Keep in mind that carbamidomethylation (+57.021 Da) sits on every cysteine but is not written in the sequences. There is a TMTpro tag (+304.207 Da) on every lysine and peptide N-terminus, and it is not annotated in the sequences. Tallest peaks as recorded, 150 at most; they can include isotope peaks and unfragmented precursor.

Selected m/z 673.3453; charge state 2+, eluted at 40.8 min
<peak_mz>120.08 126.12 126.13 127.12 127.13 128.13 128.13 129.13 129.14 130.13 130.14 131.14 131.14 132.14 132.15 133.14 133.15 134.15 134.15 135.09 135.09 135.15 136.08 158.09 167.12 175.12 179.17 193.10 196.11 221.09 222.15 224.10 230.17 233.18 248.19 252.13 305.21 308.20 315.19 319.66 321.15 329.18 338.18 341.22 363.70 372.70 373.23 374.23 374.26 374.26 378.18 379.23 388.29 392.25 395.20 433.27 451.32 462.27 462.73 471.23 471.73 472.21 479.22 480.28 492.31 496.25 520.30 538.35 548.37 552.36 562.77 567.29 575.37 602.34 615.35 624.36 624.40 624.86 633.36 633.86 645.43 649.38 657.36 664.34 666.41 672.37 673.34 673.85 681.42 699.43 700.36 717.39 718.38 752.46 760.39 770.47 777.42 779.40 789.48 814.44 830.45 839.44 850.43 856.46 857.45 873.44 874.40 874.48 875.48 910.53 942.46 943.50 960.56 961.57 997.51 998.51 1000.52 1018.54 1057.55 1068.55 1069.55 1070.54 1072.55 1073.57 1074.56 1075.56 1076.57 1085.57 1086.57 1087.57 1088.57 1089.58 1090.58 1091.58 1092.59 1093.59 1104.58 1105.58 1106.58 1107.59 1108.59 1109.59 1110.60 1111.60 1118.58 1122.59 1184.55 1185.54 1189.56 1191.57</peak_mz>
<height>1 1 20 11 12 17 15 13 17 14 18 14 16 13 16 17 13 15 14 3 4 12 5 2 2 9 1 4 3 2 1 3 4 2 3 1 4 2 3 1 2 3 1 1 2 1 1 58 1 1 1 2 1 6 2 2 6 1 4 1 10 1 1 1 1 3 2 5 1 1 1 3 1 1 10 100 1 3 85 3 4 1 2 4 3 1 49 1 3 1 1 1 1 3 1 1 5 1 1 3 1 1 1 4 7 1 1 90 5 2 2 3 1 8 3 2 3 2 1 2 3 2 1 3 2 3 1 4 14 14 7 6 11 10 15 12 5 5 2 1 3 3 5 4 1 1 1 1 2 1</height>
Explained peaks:
reporter ion: 126.12
reporter ion: 126.13
reporter ion: 127.12
reporter ion: 127.13
reporter ion: 128.13
reporter ion: 128.13
reporter ion: 129.13
reporter ion: 129.14
reporter ion: 130.13
reporter ion: 130.14
reporter ion: 131.14
reporter ion: 131.14
reporter ion: 132.14
reporter ion: 132.15
reporter ion: 133.14
reporter ion: 133.15
reporter ion: 134.15
reporter ion: 134.15
reporter ion: 135.15
immonium Y: 136.08
y1-NH3: 158.09
y1: 175.12
int(GY-CO): 193.10
int(GY): 221.09
cleaved tag: 305.21
int(PPL): 308.20
y2-NH3: 321.15
y2: 338.18
y3-NH3: 378.18
int(PPLA): 379.23
y3: 395.20
b1: 472.21
y4-NH3: 479.22
int(PPLAT): 480.28
y4: 496.25
y5: 567.29
precursor-H3PO4(2+): 624.36
precursor-H3PO4(2+)+i: 624.86
precursor-H2O(2+): 664.34
precursor(2+): 673.34
precursor(2+)+i: 673.85
b4-H3PO4: 681.42
b5-H3PO4: 752.46
y7-NH3: 760.39
y7: 777.42
b4: 779.40
b5: 850.43
y8-H2O: 856.46
y8-NH3: 857.45
y8: 874.48
y8+i: 875.48
b7-H3PO4: 910.53
Best hit: S(+79.97)PPLATGYR (prob. 99%)
Calculated monoisotopic mass: 1344.6764 Da | Error: -0.2 ppm | Matched intensity: 57% | Cleavages seen: 7 of 8 | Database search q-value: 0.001 | From protein: Probable RNA-binding protein 23 (RBM23, Q86U06) | Residues: 128-136

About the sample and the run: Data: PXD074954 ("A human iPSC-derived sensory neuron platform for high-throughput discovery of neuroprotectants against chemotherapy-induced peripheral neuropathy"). The sample was taken from Homo sapiens. Sample conditions: run type: fraction series; extract: Fe-NTA phosphopeptide enrichment; fraction: 4. Cleaved with trypsin. Data were collected with HCD fragmentation on Orbitrap Ascend.